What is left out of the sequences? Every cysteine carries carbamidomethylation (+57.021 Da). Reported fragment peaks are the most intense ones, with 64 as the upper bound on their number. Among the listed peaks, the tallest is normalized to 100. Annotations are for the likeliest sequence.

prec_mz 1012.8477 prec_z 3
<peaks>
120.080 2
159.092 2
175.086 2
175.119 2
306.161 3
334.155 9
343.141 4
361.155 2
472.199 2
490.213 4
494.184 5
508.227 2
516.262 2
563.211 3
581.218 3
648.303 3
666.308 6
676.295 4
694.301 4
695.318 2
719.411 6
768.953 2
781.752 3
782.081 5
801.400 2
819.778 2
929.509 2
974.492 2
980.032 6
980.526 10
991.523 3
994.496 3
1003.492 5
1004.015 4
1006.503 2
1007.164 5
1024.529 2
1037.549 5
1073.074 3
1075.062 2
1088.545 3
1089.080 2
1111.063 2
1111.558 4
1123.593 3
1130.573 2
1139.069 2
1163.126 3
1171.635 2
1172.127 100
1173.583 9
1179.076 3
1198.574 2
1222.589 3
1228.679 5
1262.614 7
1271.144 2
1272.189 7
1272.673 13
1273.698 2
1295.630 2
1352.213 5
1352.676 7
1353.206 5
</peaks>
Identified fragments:
- 120.080: immonium F
- 159.092: immonium W
- 175.119: y1
- 306.161: a2
- 334.155: b2
- 343.141: int CSL-H2O
- 361.155: int CSL
- 494.184: b3
- 563.211: b4-H2O
- 581.218: b4
- 666.308: a5
- 676.295: b5-H2O
- 694.301: b5
- 719.411: y14(2+)
- 768.953: y15(2+)
- 929.509: y18(2+)
- 980.032: y19(2+)
- 980.526: y19(2+) isotope
- 1007.164: precursor-NH3(3+)
- 1037.549: y20(2+)
- 1073.074: y21(2+)
- 1123.593: y22(2+)
- 1163.126: y23-H2O(2+)
- 1172.127: y23(2+)
- 1228.679: y24(2+)
- 1272.189: y25(2+)
- 1352.213: y26(2+)
What it could be:
* FWCSLPTADTSSFVPLELRVTAASGAPR | 90%
Calculated mass: 3035.5175 Da | Mass error: +1.2 ppm | Order not fixed by the main ion series: F1-W2, S11-F13, P15-P27

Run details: Recorded for this sample: run type: standard. Precursor fragmentation: HCD. The sample consists of synthetic peptides.